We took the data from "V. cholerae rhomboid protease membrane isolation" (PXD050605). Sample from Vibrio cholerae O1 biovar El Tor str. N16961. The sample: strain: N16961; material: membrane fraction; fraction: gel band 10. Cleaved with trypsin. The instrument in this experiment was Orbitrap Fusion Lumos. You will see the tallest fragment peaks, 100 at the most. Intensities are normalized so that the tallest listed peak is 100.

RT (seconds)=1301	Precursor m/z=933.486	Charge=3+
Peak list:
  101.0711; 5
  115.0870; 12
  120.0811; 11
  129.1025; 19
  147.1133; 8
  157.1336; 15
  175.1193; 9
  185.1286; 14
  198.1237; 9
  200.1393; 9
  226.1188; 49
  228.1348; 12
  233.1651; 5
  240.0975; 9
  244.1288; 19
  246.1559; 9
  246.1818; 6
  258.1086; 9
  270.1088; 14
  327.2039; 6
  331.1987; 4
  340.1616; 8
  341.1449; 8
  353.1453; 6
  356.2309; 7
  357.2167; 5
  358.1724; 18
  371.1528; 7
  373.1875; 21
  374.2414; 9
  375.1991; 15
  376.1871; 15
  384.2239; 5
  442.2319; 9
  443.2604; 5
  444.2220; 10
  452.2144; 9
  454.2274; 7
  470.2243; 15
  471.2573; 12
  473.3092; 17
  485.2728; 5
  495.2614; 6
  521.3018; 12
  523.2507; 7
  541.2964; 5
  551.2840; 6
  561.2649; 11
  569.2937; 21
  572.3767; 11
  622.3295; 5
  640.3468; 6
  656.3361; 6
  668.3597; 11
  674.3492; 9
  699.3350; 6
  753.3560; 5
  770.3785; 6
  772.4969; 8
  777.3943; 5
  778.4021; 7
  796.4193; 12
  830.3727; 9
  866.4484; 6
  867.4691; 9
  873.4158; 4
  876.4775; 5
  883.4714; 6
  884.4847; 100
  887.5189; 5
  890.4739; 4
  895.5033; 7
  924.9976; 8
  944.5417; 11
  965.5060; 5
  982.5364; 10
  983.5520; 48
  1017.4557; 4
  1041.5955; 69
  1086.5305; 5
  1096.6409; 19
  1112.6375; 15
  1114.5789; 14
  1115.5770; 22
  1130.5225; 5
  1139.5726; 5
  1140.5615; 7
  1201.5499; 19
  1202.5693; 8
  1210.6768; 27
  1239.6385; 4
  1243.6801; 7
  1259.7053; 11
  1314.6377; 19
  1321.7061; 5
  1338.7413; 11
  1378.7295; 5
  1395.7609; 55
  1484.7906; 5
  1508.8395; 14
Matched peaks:
101.07: Imm-Q
120.08: Imm-F
129.10: y1-H2O
147.11: y1
157.13: a2
185.13: b2
226.12: internal APG
246.18: y2
270.11: internal PGD
327.20: internal VVQ
341.14: internal APGD
356.23: y3-H2O
357.22: y3-NH3
373.19: internal PQF
374.24: y3
442.23: b4
444.22: internal PQFA
454.23: internal QDLP
470.22: internal PGDTV
473.31: y4
485.27: internal KQDL
521.30: y10++
569.29: internal PGDTVV
572.38: y5
699.34: b6
770.38: b13++
772.50: y7
830.37: b7
887.52: y8
944.54: y9
1041.60: y10
1086.53: b9
1112.64: y11
1114.58: y20++
1201.55: b10
1259.71: y12
1314.64: b11
Rank 1: ALEQEQMKQDLPQFAPGDTVVVQVK
P(correct): 0.99
Mods: none; Monoisotopic mass: 2797.4320 Da; Bond coverage: 19 of 24; Protein's organism: Vibrio cholerae; Precursor neutral mass: 2797.436 Da; Order taken from the database: A1-L2, E3-Q4, K8-Q9, P12-Q13, T19-V20